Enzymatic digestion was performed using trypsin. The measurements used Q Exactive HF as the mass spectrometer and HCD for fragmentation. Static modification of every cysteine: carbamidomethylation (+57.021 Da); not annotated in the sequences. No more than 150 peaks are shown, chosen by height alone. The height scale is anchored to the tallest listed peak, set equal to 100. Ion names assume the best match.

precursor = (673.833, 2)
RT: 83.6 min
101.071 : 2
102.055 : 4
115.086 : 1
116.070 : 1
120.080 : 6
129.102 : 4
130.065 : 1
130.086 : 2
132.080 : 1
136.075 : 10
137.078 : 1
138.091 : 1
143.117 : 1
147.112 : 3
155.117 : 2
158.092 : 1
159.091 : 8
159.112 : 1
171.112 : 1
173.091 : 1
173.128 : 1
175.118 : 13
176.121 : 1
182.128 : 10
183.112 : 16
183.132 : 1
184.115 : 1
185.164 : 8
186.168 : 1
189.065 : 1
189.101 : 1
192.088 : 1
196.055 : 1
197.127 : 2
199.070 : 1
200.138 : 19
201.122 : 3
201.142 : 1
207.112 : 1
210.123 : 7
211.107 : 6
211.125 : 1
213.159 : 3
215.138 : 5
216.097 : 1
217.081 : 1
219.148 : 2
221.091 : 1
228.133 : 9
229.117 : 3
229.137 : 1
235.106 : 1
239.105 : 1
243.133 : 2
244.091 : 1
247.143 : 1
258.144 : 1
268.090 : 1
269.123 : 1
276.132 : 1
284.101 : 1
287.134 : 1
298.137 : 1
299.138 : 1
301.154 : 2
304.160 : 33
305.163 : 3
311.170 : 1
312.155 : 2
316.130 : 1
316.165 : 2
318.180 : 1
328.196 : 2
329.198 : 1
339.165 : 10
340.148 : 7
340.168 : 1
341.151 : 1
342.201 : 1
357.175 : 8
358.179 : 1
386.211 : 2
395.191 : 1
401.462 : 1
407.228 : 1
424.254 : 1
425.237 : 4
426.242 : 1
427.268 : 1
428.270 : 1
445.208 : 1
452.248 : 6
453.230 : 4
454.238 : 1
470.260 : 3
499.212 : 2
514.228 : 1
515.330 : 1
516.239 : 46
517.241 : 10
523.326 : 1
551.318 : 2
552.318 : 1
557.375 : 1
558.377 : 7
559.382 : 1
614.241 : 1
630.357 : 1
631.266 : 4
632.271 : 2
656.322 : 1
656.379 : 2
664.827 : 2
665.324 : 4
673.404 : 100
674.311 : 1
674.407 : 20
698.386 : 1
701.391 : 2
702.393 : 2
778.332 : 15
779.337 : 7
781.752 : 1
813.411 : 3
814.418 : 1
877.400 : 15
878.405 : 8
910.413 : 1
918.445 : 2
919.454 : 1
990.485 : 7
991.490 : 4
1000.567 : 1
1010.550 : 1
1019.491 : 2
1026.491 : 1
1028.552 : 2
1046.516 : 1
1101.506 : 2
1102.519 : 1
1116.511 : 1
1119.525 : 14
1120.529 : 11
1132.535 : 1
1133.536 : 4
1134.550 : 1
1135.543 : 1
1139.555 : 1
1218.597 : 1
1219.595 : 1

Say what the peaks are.
y1 (175.118) | y2 (304.160) | y4 (516.239) | y5 (631.266) | y6 (778.332) | y7 (877.400) | y8 (990.485) | y9 (1119.525) | y10 (1218.597) | b2 (228.133) | b3 (357.175) | b4 (470.260) | y1-NH3 (158.092) | y2-NH3 (287.134) | y4-NH3 (499.212) | y5-NH3 (614.241) | y9-H2O (1101.506) | b2-H2O (210.123) | b2-NH3 (211.107) | b3-H2O (339.165) | b3-NH3 (340.148) | b4-H2O (452.248) | b4-NH3 (453.230) | b5-H2O (551.318) | b6-H2O (698.386) | b7-H2O (813.411) | a1 (101.071) | a2 (200.138) | parent-H2O++ (664.827) | int. IV-CO (185.164) | int. VE-CO (201.122) | int. IV (213.159) | int. EI-CO (215.138) | int. VF-CO (219.148) | int. VE (229.117) | int. EI (243.133) | int. VF (247.143) | int. VEI (342.201) | immonium E (102.055) | immonium F (120.080) | y1 iso1 (176.121) | int. IV-CO iso1 (186.168) | a2 iso1 (201.142) | b2-H2O iso1 (211.125) | b2 iso1 (229.137) | y2 iso1 (305.163) | b3-H2O iso1 (340.168) | b3-NH3 iso1 (341.151) | b3 iso1 (358.179) | b4-NH3 iso1 (454.238) | y4 iso1 (517.241) | b5-H2O iso1 (552.318) | y5 iso1 (632.271) | y6 iso1 (779.337) | b7-H2O iso1 (814.418) | y7 iso1 (878.405) | y8 iso1 (991.490) | y9 iso1 (1120.529) | y10 iso1 (1219.595)

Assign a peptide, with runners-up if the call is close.
QVEIVFDPDER (firm)